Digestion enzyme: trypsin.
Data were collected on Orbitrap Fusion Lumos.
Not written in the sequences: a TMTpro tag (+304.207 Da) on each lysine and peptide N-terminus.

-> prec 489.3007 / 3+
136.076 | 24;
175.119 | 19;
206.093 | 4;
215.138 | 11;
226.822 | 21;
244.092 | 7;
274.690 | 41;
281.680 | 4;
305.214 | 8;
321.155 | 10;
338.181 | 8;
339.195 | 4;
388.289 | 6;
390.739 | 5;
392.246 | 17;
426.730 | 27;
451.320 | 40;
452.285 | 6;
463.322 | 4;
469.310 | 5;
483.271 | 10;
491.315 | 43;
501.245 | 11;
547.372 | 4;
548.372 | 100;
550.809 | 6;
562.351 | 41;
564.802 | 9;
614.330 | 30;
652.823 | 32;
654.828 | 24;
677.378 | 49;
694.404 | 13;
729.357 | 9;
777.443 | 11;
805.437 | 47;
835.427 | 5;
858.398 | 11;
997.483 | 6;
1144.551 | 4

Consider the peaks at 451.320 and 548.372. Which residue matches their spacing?
Subtraction gives 97.052, which matches the residue mass of proline (P) (97.053).

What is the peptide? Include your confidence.
SVADQLPK
Estimated confidence: very high
Next best: n/a

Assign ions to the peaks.
y2 = 548.372; b4 = 677.378; b5 = 805.437; b2 = 491.315; b3 = 562.351; y2^2 = 274.690; y1 = 451.320; b1 = 392.246; a5 = 777.443; whole tag = 305.214; int DQ = 244.092; a2 = 463.322
Likely interfering peptide: FREDLYYR, 3+, precursor 489.26. Ions: y1 = 175.119; y2 = 338.181; y3 = 501.245; y4 = 614.330; y5 = 729.357; y6 = 858.398